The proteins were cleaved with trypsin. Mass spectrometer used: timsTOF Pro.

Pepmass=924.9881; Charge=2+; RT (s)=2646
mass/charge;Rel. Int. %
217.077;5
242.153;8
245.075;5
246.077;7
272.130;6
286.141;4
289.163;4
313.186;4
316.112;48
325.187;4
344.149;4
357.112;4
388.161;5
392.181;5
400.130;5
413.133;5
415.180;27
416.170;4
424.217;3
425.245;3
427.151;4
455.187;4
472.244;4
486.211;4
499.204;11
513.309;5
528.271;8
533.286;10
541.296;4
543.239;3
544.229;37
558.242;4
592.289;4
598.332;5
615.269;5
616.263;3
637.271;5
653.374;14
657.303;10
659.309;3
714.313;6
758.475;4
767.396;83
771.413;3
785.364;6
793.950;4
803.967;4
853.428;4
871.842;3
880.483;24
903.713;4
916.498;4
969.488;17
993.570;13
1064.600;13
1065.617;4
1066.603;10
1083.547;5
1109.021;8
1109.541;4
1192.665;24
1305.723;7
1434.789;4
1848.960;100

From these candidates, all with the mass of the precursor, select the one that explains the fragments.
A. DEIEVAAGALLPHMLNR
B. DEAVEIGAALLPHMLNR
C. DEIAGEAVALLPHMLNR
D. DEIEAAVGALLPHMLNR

B, DEAVEIGAALLPHMLNR.

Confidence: 99%
Peak labels: 289.163 = y2 +NR, 533.286 = y4 +ML, 767.396 = y6 +PH, 880.483 = y7 +L, 993.570 = y8 +L, 1064.600 = y9 +A, 1192.665 = y11 +GA, 1305.723 = y12 +I, 653.374 = y12^2, 1434.789 = y13 +E, 245.075 = b2 +DE, 316.112 = b3 +A, 415.180 = b4 +V, 544.229 = b5 +E, 657.303 = b6 +I, 785.364 = b8 +GA, 969.488 = b10 +AL, 272.130 = y2-17, 793.950 = y15-18^2, 1848.960 = p, 313.186 = internal IGAA